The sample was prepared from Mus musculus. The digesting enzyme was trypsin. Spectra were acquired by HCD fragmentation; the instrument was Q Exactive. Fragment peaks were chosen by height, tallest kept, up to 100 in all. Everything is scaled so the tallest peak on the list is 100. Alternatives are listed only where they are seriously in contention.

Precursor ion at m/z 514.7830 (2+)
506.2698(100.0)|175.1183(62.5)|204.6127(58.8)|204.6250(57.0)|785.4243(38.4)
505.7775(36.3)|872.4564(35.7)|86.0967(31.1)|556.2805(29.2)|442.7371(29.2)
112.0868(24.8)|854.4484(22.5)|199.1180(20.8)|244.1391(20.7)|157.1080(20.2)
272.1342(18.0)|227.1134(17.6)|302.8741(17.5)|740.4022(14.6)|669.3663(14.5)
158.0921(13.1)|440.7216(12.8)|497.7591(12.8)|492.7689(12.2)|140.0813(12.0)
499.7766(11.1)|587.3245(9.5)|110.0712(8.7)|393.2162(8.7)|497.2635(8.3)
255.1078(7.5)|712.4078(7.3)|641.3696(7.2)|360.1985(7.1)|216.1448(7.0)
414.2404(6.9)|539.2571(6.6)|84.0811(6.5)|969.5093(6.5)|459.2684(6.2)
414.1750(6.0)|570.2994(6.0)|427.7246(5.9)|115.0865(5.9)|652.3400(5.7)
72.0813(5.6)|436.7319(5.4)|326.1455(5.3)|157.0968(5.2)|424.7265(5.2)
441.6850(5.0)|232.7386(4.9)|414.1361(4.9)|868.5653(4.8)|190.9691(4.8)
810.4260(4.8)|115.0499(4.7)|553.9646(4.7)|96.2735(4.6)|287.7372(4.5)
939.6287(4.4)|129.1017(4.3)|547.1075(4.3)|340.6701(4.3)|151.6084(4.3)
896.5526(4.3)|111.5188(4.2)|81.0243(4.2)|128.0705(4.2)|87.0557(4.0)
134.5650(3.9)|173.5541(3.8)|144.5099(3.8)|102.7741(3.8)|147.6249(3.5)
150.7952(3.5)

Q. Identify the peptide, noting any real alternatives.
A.
* RSPTNLANR (high)

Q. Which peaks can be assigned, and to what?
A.
86.10 imm(L/I)
87.06 imm(N)
112.09 imm(R-NH3)
157.11 y1-H2O
158.09 y1-NH3
175.12 y1
216.14 a2
227.11 b2-NH3
244.14 b2
272.13 y2-NH3
360.20 y3
393.22 y7++
427.72 b8++
436.73 y8++
505.78 parent-H2O++
506.27 parent-NH3++
539.26 b5-NH3
556.28 b5
570.30 y5-NH3
587.32 y5
641.37 a6
652.34 b6-NH3
669.37 b6
712.41 a7
740.40 b7
785.42 y7
854.45 b8
872.46 y8

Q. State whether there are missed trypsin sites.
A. 1 found, after R1.

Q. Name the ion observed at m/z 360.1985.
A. The peak at m/z 360.1985 comes from y3, that is, the last 3 residues (ANR), charge 1+.

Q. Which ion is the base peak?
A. m/z 506.2698 is assigned as parent-NH3++, that is, the whole peptide after loss of ammonia.